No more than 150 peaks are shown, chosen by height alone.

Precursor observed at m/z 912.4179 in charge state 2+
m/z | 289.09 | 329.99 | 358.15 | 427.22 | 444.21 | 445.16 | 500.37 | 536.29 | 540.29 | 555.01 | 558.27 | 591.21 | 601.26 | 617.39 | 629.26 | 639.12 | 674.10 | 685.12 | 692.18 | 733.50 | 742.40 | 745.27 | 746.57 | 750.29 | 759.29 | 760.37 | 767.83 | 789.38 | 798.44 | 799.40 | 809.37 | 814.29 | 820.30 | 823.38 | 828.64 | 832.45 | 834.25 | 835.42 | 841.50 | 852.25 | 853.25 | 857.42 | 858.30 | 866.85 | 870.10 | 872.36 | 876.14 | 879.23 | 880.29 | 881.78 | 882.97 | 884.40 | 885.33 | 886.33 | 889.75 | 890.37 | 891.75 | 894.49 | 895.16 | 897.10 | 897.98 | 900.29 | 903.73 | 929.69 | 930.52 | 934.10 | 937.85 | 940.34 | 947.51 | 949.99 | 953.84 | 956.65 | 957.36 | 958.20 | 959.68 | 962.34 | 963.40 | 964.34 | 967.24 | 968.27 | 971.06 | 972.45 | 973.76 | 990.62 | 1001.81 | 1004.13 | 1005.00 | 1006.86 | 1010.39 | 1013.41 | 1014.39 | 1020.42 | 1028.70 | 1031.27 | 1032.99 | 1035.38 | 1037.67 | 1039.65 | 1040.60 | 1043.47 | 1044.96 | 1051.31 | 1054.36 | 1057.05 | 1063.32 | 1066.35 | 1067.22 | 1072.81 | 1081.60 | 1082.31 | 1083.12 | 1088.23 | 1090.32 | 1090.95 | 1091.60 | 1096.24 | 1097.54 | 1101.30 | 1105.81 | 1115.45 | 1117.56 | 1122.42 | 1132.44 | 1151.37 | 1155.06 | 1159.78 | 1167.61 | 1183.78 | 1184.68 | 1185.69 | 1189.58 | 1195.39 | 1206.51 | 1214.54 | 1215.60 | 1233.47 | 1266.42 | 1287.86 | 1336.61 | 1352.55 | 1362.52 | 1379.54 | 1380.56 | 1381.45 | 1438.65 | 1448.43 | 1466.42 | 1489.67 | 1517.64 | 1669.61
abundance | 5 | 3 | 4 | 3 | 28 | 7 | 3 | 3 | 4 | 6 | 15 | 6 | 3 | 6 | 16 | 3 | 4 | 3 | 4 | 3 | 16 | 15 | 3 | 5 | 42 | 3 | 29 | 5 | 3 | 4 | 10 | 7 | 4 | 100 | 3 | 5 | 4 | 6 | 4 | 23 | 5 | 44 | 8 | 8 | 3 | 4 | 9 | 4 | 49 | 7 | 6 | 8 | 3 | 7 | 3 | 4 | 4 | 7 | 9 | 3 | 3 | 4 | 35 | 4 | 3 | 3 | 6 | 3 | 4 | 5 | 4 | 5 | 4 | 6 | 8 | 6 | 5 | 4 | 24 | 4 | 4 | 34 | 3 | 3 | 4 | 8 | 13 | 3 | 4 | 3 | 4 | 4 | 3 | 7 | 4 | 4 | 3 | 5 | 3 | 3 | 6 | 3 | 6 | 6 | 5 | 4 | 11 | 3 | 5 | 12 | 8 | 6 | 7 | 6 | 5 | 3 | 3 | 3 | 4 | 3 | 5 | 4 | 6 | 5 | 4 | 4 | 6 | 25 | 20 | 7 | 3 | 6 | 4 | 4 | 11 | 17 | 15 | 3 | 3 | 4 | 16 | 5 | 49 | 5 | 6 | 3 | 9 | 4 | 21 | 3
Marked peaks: 444.21 (y3 +HQC(cam)), 591.21 (y4 +F), 692.18 (y5 +T), 852.25 (y6 +C(cam)), 967.24 (y7 +D), 1082.31 (y8 +D), 1195.39 (y9 +I), 1266.42 (y10 +A), 1379.54 (y11 +I), 1466.42 (y12 +S), 358.15 (b1 +(tmt)-Q), 558.27 (b3 +SI), 629.26 (b4 +A), 742.40 (b5 +I), 857.42 (b6 +D), 972.45 (b7 +D), 1132.44 (b8 +C(cam)), 1233.47 (b9 +T), 1380.56 (b10 +F), 1517.64 (b11 +H), 759.29 (b11^2), 823.38 (b12^2 +Q), 834.25 (y6-H2O), 427.22 (b2-H2O), 540.29 (b3-H2O), 1115.45 (b8-NH3), 1215.60 (b9-H2O), 1362.52 (y11-NH3 or b10-H2O), 903.73 (prec-H2O^2), 853.25 (y6 M+1), 858.30 (b6 M+1), 968.27 (y7 M+1), 1083.12 (y8 M+1), 1381.45 (b10 M+1)
Interpretation: (tmt)-QSIAIDDC(cam)TFHQC(cam) [secure, 99%]
PTMs: a TMT 6/10/11-plex tag on the N-terminus, carbamidomethylation on C8 and carbamidomethylation on C13
Formula: C73[13C]4H119N20[15N]O26S2
Matched intensity: 48%
Bonds covered: 12 of 12
From protein: AP-2 complex subunit mu (AP2M1, Q96CW1)
Location: 239-251
Taxon: Homo sapiens
Order not fixed by the main ion series: none

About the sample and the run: Sample from Homo sapiens. Brain capillaries lysed in DDM buffer, sonicated, reduced/alkylated, TCA-precipitated, LysC/trypsin digested, TMT 10-plex labelled, pooled, high-pH reversed-phase fractionated into 8 fractions; LC-MS2/MS3 on Orbitrap Fusion. Digestion: trypsin. Measured on Orbitrap Fusion (CID). Fragment tolerance: 0.5 m/z.